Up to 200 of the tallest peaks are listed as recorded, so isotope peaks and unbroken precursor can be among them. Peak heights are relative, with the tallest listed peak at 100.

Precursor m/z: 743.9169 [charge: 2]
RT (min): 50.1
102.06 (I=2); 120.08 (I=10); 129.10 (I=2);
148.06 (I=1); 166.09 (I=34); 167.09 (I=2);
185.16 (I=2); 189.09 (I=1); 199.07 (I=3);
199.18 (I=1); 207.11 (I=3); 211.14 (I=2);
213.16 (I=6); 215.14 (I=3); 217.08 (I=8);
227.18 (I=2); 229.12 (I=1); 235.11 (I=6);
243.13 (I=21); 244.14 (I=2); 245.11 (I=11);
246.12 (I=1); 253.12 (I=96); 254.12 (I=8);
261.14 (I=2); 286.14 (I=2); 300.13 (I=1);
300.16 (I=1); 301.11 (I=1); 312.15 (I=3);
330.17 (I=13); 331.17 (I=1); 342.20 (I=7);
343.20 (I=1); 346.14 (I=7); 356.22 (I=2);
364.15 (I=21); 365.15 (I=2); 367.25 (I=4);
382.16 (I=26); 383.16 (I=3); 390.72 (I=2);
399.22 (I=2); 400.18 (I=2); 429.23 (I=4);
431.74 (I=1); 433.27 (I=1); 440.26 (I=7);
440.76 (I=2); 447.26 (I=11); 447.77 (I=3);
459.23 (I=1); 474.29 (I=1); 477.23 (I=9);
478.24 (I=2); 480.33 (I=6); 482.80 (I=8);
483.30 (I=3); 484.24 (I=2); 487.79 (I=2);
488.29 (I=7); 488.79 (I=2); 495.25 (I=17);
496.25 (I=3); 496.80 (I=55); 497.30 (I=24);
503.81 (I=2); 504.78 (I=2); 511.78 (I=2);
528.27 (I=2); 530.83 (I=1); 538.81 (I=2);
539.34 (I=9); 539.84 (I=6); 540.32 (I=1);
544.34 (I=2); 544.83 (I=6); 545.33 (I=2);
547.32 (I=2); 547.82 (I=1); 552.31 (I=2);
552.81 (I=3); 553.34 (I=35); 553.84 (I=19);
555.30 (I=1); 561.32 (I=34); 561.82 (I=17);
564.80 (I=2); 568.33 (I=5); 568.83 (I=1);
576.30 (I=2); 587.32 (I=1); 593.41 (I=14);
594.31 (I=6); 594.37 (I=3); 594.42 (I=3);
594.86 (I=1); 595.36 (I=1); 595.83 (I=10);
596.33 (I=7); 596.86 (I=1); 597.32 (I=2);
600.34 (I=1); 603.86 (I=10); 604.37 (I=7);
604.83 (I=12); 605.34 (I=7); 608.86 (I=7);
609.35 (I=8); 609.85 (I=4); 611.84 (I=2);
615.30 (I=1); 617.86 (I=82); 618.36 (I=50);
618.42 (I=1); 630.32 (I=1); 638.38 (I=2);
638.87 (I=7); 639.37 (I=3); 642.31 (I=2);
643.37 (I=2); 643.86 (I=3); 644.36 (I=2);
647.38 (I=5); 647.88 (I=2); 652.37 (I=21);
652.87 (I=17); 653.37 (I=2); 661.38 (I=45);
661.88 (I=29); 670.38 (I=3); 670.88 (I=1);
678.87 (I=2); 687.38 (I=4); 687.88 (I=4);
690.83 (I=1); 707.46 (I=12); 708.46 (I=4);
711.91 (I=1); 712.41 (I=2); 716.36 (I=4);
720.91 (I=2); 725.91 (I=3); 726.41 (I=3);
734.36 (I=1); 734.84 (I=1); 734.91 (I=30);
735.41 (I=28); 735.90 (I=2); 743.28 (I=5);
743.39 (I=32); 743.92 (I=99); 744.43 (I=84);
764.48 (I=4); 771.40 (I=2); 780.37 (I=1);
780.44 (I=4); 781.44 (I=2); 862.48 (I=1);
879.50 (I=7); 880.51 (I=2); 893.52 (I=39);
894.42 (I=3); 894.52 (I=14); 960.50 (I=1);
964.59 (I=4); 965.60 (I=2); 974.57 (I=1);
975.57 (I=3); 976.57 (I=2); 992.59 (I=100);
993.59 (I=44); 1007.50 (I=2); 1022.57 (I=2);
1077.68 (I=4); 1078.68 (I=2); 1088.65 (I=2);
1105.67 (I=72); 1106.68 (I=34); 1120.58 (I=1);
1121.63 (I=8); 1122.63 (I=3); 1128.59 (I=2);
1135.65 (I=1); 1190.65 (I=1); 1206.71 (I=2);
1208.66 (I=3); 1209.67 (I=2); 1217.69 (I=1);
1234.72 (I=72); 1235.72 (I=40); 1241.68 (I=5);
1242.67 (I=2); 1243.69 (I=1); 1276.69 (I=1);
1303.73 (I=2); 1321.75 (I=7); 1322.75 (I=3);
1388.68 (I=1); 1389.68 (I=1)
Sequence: LPRILNGEVLESF
Probability correct: 99%
Mods: none | Monoisotopic mass: 1485.8191 Da | Mass error: +0.1 ppm | Matched intensity: 81% | Backbone bonds with an ion: 12 of 12 | Stretches of unproven order: none
Peaks accounted for:
mz,ion
992.59,b9
743.92,prec++
253.12,y2
744.43,prec++ iso1
617.86,b11++
1105.67,b10
1234.72,b11
496.80,b9++
618.36,b11++ iso1
661.38,b12++
993.59,b9 iso1
1235.72,b11 iso1
893.52,b8
553.34,b10++
166.09,y1
1106.68,b10 iso1
734.91,prec-H2O++
661.88,b12++ iso1
735.41,prec-H2O++ iso1
382.16,y3
497.30,b9++ iso1
243.13,int LE
364.15,y3-H2O
652.37,b12-H2O++
553.84,b10++ iso1
495.25,y4
652.87,b12-H2O++ iso1
593.41,b5
894.52,b8 iso1
330.17,int LES
707.46,b6
447.26,b8++
120.08,imm(F)
477.23,y4-H2O
217.08,int ES
609.35,b11-NH3++
254.12,y2 iso1
488.29,b9-NH3++
342.20,int EVL
608.86,b11-H2O++
1321.75,b12
594.31,y5
480.33,b4
213.16,int VL
544.83,b10-NH3++
235.11,y2-H2O
429.23,int VLES
764.48,b7
964.59,a9
1077.68,a10
367.25,b3
687.38,y12++
687.88,y12++ iso1
708.46,b6 iso1
609.85,b11-NH3++ iso1
1322.75,b12 iso1
215.14,int LE-CO
496.25,y4 iso1
447.77,b8++ iso1
383.16,y3 iso1
975.57,b9-NH3
894.42,y8
312.15,int LES-H2O
594.37,int PRILN
199.07,int ES-H2O
594.42,b5 iso1
488.79,b9-NH3++ iso1
1303.73,b12-H2O
544.34,b10-H2O++
487.79,b9-H2O++
399.22,int GEVL
286.14,int GEV
102.06,imm(E)
965.60,a9 iso1
1088.65,b10-NH3
185.16,int VL-CO
227.18,int IL
1078.68,a10 iso1
167.09,y1 iso1
400.18,int NGEV
678.87,y12-NH3++
244.14,int LE iso1
576.30,y5-H2O
365.15,y3-H2O iso1
478.24,y4-H2O iso1
976.57,b9-NH3 iso1
211.14,b2
545.33,b10-NH3++ iso1
1007.50,y9
1206.71,a11
974.57,b9-H2O
1120.58,y10
331.17,int LES iso1
229.12,int EV
1276.69,y11
189.09,int ES-CO
301.11,int NGE
1217.69,b11-NH3
780.37,y7
343.20,int EVL iso1
199.18,int IL-CO

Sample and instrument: Fragmentation | HCD. Origin: chemical peptide synthesis.